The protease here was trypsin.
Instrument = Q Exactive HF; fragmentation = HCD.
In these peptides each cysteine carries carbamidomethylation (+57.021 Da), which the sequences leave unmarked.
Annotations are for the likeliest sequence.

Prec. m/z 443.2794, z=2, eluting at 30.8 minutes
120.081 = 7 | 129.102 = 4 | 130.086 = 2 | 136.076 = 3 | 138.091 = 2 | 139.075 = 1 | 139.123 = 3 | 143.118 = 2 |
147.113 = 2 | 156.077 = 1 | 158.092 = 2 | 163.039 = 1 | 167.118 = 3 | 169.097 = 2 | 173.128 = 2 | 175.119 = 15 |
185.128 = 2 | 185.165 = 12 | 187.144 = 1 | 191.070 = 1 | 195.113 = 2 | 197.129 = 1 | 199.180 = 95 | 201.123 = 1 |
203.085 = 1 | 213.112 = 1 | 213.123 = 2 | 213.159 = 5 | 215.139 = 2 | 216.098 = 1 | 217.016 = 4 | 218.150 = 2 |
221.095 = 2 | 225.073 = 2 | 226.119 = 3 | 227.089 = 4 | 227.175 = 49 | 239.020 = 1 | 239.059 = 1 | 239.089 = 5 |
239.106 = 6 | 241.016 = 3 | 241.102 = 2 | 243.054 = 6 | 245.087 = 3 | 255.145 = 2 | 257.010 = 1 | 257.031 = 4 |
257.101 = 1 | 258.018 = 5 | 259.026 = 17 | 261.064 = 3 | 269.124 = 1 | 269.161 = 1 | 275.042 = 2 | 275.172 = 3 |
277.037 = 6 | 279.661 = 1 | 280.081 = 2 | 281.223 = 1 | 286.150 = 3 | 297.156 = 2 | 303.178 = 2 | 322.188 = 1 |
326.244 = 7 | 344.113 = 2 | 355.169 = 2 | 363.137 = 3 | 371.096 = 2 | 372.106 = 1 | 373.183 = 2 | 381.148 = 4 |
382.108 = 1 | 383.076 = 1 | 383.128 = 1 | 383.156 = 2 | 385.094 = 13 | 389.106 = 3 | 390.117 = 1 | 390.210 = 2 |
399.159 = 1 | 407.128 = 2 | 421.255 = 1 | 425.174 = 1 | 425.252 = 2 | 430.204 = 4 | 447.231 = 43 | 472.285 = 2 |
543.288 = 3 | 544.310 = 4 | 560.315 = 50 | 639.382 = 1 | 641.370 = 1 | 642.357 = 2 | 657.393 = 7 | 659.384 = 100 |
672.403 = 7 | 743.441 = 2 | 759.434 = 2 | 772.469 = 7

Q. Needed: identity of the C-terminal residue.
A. The residue is arginine (R).

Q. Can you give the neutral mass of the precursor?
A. Neutral mass = 2 × (m/z − 1.00728) = 884.544 Da.

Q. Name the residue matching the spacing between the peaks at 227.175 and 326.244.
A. The match is valine (V): gap 99.069, residue mass 99.068.

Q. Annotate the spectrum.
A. y1+ = 175.119; y2+ = 303.178; y3+ = 390.210; y4+ = 447.231; y5+ = 560.315; y6+ = 659.384; y7+ = 772.469; b2+ = 227.175; b3+ = 326.244; y1-NH3+ = 158.092; y2-NH3+ = 286.150; y3-NH3+ = 373.183; y4-NH3+ = 430.204; y5-NH3+ = 543.288; y6-H2O+ = 641.370; y6-NH3+ = 642.357; a2+ = 199.180; internal-IV-CO = 185.165; internal-IV = 213.159; internal-SQ = 216.098

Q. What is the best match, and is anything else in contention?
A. LIVLGSQR
How sure: high
Lower-ranked matches: none

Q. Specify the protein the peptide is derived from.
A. Pyridoxal kinase (PDXK, O00764), residues 199 to 206.

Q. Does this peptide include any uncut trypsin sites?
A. None present.

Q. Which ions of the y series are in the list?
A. y1, y2, y3, y4, y5, y6 and y7.

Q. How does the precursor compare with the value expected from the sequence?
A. The theoretical value, m/z 443.2795, yields a relative error of -0.1 ppm.